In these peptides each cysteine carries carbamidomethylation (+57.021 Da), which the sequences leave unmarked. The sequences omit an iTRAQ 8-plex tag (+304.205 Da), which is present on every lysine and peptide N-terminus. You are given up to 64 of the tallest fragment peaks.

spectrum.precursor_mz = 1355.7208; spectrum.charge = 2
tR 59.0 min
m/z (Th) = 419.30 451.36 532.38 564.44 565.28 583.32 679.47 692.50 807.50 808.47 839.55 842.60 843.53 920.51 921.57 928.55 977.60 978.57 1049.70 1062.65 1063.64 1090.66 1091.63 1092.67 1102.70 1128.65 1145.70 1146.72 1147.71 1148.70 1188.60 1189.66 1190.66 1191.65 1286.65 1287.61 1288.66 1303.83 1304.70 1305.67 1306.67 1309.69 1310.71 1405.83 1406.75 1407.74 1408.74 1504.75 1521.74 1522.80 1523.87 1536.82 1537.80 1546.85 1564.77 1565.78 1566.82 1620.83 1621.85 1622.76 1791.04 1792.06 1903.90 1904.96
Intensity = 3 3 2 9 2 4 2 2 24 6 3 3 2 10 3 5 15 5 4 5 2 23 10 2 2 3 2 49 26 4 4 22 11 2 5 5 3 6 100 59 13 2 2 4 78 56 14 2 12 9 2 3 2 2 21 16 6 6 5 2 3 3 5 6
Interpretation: NLCDLGIVDPYPPLCDIK
Est. probability: 99%
Theoretical neutral mass: 2709.4331 Da | Precursor mass error: -2.2 ppm | Bonds covered: 15 of 17 | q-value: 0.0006
What each peak is: {"419.30": "b1", "451.36": "y1", "532.38": "b2", "564.44": "y2", "565.28": "y2 M+1", "679.47": "y3", "807.50": "b4", "808.47": "b4 M+1", "839.55": "y4", "920.51": "b5", "921.57": "b5 M+1", "977.60": "b6", "978.57": "b6 M+1", "1049.70": "y6", "1062.65": "a7", "1090.66": "b7", "1091.63": "b7 M+1", "1128.65": "y7-H2O", "1146.72": "y7", "1147.71": "y7 M+1", "1189.66": "b8", "1190.66": "b8 M+1", "1286.65": "b9-H2O", "1304.70": "b9", "1305.67": "b9 M+1", "1309.69": "y8", "1310.71": "y8 M+1", "1406.75": "y9", "1407.74": "y9 M+1", "1504.75": "y10-NH3", "1521.74": "y10", "1522.80": "y10 M+1", "1536.82": "a11", "1546.85": "b11-H2O", "1564.77": "b11", "1565.78": "b11 M+1", "1620.83": "y11", "1621.85": "y11 M+1", "1791.04": "y13", "1792.06": "y13 M+1"}

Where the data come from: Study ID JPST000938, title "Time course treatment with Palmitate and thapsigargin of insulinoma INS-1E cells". Species: Rattus rattus. Experimental condition: material: INS-1E insulinoma cells; strain: INS-1E. The peptides result from digestion with trypsin. The peptide ions were fragmented by CID; the mass spectrometer was LTQ Orbitrap Velos. Low-resolution MS/MS; allow 0.5 m/z on fragment masses.